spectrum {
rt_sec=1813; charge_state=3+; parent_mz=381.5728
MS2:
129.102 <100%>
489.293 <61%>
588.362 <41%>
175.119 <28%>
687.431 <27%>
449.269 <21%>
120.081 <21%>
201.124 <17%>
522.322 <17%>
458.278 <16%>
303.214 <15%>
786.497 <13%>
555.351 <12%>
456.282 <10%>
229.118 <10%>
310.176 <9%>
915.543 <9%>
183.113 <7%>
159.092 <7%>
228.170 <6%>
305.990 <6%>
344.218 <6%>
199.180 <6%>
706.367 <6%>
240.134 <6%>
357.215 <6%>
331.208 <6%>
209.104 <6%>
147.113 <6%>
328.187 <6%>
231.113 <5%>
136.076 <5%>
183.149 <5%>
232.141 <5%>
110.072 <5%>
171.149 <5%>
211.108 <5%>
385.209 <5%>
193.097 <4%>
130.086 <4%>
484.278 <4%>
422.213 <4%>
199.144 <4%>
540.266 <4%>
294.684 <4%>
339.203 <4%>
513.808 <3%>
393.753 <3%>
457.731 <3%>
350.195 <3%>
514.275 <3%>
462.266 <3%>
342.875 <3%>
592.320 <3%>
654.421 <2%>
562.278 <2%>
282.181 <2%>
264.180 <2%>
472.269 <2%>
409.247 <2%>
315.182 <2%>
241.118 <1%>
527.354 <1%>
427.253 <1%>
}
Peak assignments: 159.09 -> immonium W | 171.15 -> internal VV-CO | 175.12 -> y1 | 199.14 -> internal VV | 201.12 -> internal EV-CO | 211.11 -> internal EV-H2O | 228.17 -> b2 | 229.12 -> internal EV | 294.68 -> y4^2+ | 303.21 -> y2 | 310.18 -> internal EVV-H2O | 315.18 -> internal WK | 328.19 -> internal EVV | 339.20 -> b3-H2O | 344.22 -> y5^2+ | 357.22 -> b3 | 393.75 -> y6^2+ | 427.25 -> internal EVVV | 449.27 -> y7-H2O^2+ | 456.28 -> b4 | 458.28 -> y7^2+ | 472.27 -> y3-NH3 | 489.29 -> y3 | 513.81 -> y8-NH3^2+ | 522.32 -> y8^2+ | 527.35 -> a5 | 555.35 -> b5 | 588.36 -> y4 | 654.42 -> b6 | 687.43 -> y5 | 786.50 -> y6 | 915.54 -> y7
Call: VKEVVVWKR
Match probability: 0.99
Not ruled out: none in contention
PTMs: none
Theoretical neutral mass: 1141.6972 Da
Error: -0.5 ppm
From protein: Sorting nexin-15 (SNX15, Q9NRS6)
Organism: Homo sapiens

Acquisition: Sampled organism(s): Homo sapiens. Precursor fragmentation: HCD.